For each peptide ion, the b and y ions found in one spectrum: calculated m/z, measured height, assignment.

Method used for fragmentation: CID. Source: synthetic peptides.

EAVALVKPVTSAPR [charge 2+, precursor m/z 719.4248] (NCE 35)
201.087  1 b2, 272.172  23 y2, 300.155  54 b3, 343.209  20 y3, 356.224  6 b7++
364.208  5 y7++, 371.193  66 b4, 404.750  1 b8++, 428.256  39 y8++, 430.241  17 y4
454.284  19 b9++, 477.790  16 y9++, 484.277  219 b5, 531.289  35 y5, 534.332  56 y10++
548.324  3 b11++, 569.851  205 y11++, 583.345  132 b6, 619.385  63 y12++, 630.357  26 y6
632.369  6 b13++, 654.904  83 y13++, 727.410  1000 y7, 808.493  8 b8, 855.505  744 y8
907.561  10 b9, 954.573  546 y9, 1008.609  6 b10, 1067.657  169 y10, 1095.641  6 b11
1138.694  91 y11, 1166.678  16 b12, 1237.763  6 y12, 1263.731  5 b13, 1308.800  1 y13

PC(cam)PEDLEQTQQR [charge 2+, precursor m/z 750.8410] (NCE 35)
258.091  187 b2, 303.178  22 y2, 355.143  45 b3, 431.236  30 y3, 484.186  31 b4
509.252  1 y8++, 532.284  88 y4, 599.213  118 b5, 622.299  341 y10++, 660.342  104 y5
702.315  105 y11++, 712.297  35 b6, 789.385  92 y6, 841.340  42 b7, 902.469  203 y7
969.398  42 b8, 1017.496  52 y8, 1070.446  23 b9, 1146.539  8 y9, 1198.505  25 b10
1243.591  1000 y10, 1326.563  19 b11, 1403.622  4 y11

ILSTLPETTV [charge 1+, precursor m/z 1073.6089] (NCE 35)
314.207  2 b3, 320.182  7 y3, 415.255  21 b4, 449.224  5 y4, 528.339  159 b5
546.277  1000 y5, 625.392  16 b6, 659.361  61 y6, 754.435  24 b7, 760.409  31 y7
847.441  59 y8, 855.482  51 b8, 956.530  64 b9, 960.525  4 y9

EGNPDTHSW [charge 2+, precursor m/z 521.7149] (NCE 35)
187.071  19 b2, 205.097  212 y1, 292.129  148 y2, 301.114  124 b3, 323.135  6 y5++
371.661  729 y6++, 376.154  9 b7++, 398.167  24 b4, 419.670  623 b8++, 428.683  375 y7++
429.188  206 y3, 457.194  40 y8++, 513.194  1000 b5, 530.236  160 y4, 614.242  18 b6
645.263  257 y5, 742.315  933 y6, 751.301  21 b7, 838.333  137 b8, 856.358  70 y7
913.380  7 y8

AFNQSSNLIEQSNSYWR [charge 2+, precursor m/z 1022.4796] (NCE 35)
333.156  3 b3, 361.198  113 y2, 461.214  10 b4, 524.262  121 y3, 535.239  10 y8++
548.246  17 b5, 591.781  12 y9++, 611.294  239 y4, 635.278  39 b6, 648.323  19 y10++
705.344  9 y11++, 725.337  184 y5, 749.321  5 b7, 792.376  25 y13++, 812.369  545 y6
862.405  28 b8, 940.427  470 y7, 975.489  33 b9, 986.961  67 y16++, 1069.470  1000 y8
1104.532  33 b10, 1182.554  413 y9, 1232.591  39 b11, 1295.638  143 y10, 1319.623  19 b12
1409.681  130 y11, 1433.666  22 b13, 1496.713  113 y12, 1520.698  2 b14, 1583.745  119 y13
1869.840  101 b16

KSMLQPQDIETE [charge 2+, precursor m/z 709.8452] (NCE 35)
216.134  3 b2, 249.108  142 y2, 343.189  5 b6++, 347.175  6 b3, 378.151  53 y3
407.218  3 b7++, 460.259  129 b4, 464.731  11 b8++, 491.235  32 y4, 521.273  23 b9++
585.795  92 b10++, 588.317  761 b5, 606.262  35 y5, 636.319  352 b11++, 685.370  36 b6
734.320  9 y6, 813.429  178 b7, 831.373  1000 y7, 928.456  96 b8, 959.432  110 y8
1041.540  334 b9, 1072.516  20 y9, 1170.582  458 b10, 1203.556  6 y10, 1271.630  32 b11
1290.588  6 y11

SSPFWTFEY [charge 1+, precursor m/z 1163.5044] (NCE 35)
419.193  14 b4, 458.192  17 y3, 559.240  38 y4, 605.272  115 b5, 706.320  149 b6
745.319  184 y5, 853.388  176 b7, 892.388  8 y6, 982.430  511 b8, 989.440  1000 y7
1076.472  11 y8

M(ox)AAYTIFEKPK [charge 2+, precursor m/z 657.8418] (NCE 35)
219.080  287 b2, 244.166  188 y2, 290.117  293 b3, 372.261  283 y3, 381.231  4 y6++
431.755  21 y7++, 453.180  92 b4, 501.303  142 y4, 513.287  81 y8++, 536.263  93 b9++
548.805  300 y9++, 554.228  79 b5, 584.324  45 y10++, 584.789  45 b10++, 648.372  527 y5
667.312  54 b6, 761.456  451 y6, 814.380  44 b7, 862.503  954 y7, 943.423  118 b8
1025.567  1000 y8, 1071.518  100 b9, 1096.604  470 y9, 1167.641  66 y10, 1168.571  40 b10

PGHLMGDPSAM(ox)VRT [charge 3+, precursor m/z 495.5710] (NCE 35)
155.081  1 b2, 188.121  1 y3++, 203.116  4 b4++, 261.639  17 y4++, 268.636  35 b5++
276.167  43 y2, 292.140  26 b3, 297.147  82 b6++, 297.157  82 y5++, 340.673  13 y6++
354.660  527 b7++, 375.235  107 y3, 389.200  1000 y7++, 403.187  34 b8++, 405.224  84 b4
446.703  221 b9++, 446.713  221 y8++, 475.224  25 y9++, 482.221  124 b10++, 522.270  220 y4
536.265  50 b5, 540.744  77 y10++, 555.739  75 b11++, 593.286  214 b6, 593.308  214 y5
597.286  15 y11++, 605.273  42 b12++, 665.816  4 y12++, 680.340  77 y6, 683.324  55 b13++
694.326  1 y13++, 708.313  430 b7, 777.392  179 y7, 805.366  2 b8, 892.398  33 b9
892.419  33 y8, 949.441  19 y9, 963.435  6 b10, 1080.481  1 y10, 1110.471  1 b11